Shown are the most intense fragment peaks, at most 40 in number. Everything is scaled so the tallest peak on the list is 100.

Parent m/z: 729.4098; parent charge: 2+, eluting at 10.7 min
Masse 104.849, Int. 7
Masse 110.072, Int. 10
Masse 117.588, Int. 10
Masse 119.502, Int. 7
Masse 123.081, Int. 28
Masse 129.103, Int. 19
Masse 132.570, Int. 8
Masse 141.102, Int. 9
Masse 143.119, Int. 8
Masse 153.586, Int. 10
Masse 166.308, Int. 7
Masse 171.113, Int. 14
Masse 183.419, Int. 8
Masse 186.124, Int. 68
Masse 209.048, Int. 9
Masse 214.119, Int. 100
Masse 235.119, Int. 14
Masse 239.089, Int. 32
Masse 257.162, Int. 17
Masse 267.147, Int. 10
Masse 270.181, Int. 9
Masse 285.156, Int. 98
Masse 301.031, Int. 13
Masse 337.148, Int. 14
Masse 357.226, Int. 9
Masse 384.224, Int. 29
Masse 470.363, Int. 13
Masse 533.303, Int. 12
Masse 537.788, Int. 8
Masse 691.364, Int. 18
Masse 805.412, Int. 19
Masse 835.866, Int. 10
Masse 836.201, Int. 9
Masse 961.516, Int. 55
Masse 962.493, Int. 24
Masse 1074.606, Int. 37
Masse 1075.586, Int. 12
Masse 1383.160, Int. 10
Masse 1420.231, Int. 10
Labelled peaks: y5 533.30, y7 691.36, y8 805.41, y10 961.52, y11 1074.61, b2 214.12, b3 285.16, b4 384.22, y1-H2O 129.10, b3-H2O 267.15, a2 186.12, a3 257.16, int VA-CO 143.12, int VA 171.11, int VAV 270.18
Sequence: NVAVIGVNSAGNSKK
Match probability: 0.99
Chemical formula: C61H108N20O21
Monoisotopic mass: 1456.7998 Da
Mass error: +3.6 ppm
Share of listed intensity explained: 64%
Bond coverage: 7 of 14
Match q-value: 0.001
Protein: Putative Thiol:disulfide interchange protein DsbE (NITMOv2_1317, A0A0K2G9X7)
Residues whose order the peaks leave open: N1-V2, G6-V7, S9-A10, G11-K15

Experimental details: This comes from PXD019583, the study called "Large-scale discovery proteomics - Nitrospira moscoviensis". The sample was prepared from Nitrospira moscoviensis. Protease used: trypsin. The mass spectrometer was Q Exactive.